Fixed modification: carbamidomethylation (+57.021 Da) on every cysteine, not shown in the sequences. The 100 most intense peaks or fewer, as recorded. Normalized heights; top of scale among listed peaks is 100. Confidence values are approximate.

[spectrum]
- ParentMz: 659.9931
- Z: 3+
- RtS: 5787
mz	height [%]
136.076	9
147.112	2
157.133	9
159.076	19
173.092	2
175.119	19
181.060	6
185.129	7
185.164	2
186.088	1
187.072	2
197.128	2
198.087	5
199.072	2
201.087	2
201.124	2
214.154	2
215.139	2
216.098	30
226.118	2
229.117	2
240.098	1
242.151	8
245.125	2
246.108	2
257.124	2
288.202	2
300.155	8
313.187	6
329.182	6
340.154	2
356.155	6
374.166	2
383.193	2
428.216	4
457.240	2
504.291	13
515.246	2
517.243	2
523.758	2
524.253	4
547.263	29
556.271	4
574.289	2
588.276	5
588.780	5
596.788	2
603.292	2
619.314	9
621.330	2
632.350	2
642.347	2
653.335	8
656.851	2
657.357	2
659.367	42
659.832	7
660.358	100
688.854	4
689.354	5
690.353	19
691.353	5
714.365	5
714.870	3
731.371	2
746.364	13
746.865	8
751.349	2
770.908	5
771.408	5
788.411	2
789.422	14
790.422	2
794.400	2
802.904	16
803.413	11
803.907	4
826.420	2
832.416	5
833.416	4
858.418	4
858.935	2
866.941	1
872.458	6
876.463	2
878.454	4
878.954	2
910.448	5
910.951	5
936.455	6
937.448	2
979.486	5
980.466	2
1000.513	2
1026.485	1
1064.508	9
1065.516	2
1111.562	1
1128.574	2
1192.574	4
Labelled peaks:
y1: 175.12
y4: 504.29
y5: 619.31
y6: 690.35
y7: 789.42
y8: 936.46
y9: 1064.51
y10: 1192.57
y10++: 596.79
y11++: 653.34
y12++: 688.85
y13++: 746.36
y14++: 802.90
y15++: 866.94
y16++: 910.45
b2: 159.08
b3: 246.11
b4: 374.17
y8-CH4SO: 872.46
y9-CH4SO: 1000.51
y9-H2O++: 523.76
y9-NH3++: 524.25
y10-CH4SO: 1128.57
y10-NH3++: 588.28
y11-CH4SO++: 621.33
y12-CH4SO++: 656.85
y13-CH4SO++: 714.37
y14-CH4SO++: 770.91
y14-NH3++: 794.40
y15-NH3++: 858.42
y16-CH4SO++: 878.45
b4-H2O: 356.16
int(AL-CO): 157.13
int(AL): 185.13
int(DA): 187.07
int(SQ-H2O): 198.09
int(LD-CO): 201.12
int(QL-CO): 214.15
int(SQ): 216.10
int(LD): 229.12
int(QL): 242.15
int(QQ): 257.12
int(LDA): 300.16
int(ALQ): 313.19
int(SQL): 329.18
int(QLDA): 428.22
int(LQQM(+15.99)): 517.24
y10-NH3++ 13C: 588.78
y12-CH4SO++ 13C: 657.36
y12++ 13C: 689.35
y6 13C: 691.35
y13-CH4SO++ 13C: 714.87
y13++ 13C: 746.87
y14-CH4SO++ 13C: 771.41
y7 13C: 790.42
y14++ 13C: 803.41
y14++ 13C2: 803.91
y16-CH4SO++ 13C: 878.95
y16++ 13C: 910.95
y9 13C: 1065.52
Assignment: SASQLDALQQM(+15.99)VADSNKR
ID confidence: 99%
Modifications: oxidation on M11 | Formula: C79H136N26O31S | Error: -0.5 ppm | Share of listed intensity explained: 58% | Cleavages seen: 14 of 17 | Neutral mass: 1976.957 Da | Order taken from the database: S1-A2, S15-K17

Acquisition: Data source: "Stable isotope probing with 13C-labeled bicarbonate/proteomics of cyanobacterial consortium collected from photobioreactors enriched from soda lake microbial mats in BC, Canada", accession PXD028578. Sample details: organism: cyanobacterial consortium (Candidatus Phormidium alkaliphilum with heterotrophic bacteria); material: cell pellet; treatment: 13C-bicarbonate (2% 13C); setting: stirred photobioreactor, 16:8 h light:dark. Proteins were proteolysed with trypsin. Spectra were recorded on Q Exactive using HCD fragmentation.